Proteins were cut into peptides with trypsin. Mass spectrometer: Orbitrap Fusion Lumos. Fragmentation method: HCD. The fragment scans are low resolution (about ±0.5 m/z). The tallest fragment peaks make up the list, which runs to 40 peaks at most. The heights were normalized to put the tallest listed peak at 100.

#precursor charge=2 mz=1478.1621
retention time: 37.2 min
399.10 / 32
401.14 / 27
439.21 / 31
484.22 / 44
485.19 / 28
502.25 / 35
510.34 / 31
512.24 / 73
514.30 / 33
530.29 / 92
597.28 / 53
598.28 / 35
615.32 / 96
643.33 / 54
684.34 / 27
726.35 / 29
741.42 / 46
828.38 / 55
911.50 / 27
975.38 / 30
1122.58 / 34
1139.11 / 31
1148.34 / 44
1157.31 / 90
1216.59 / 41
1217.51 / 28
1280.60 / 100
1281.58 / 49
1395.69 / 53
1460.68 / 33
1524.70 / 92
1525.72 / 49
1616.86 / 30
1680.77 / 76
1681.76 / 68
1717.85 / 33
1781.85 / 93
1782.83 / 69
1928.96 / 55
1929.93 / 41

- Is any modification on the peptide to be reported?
  Yes, the peptide bears oxidation on M20.

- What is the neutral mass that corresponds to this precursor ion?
  Computed: 2954.310 Da. Method: (m/z − 1.00728) × 2.

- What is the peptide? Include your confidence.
  1. LEGDDIPVSTFTGVEDGTFM(+15.99)SGSSAYEK 0.99

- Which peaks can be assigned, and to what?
  y3 = 439.21, y4 = 510.34, y5 = 597.28, y6 = 684.34, y7 = 741.42, y8 = 828.38, y9 = 975.38, y10 = 1122.58, y12 = 1280.60, y13 = 1395.69, y14 = 1524.70, y16 = 1680.77, y17 = 1781.85, y18 = 1928.96, y22^2 = 1157.31, b5 = 530.29, b6 = 643.33, b5-H2O = 512.24, a5 = 502.25, y12+i = 1281.58, y14+i = 1525.72, y16+i = 1681.76, y17+i = 1782.83, y18+i = 1929.93

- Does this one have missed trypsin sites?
  Zero missed sites.

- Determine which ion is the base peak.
  m/z 1280.60 is identified as y12, representing the last 12 residues (GTFMSGSSAYEK), charge 1+.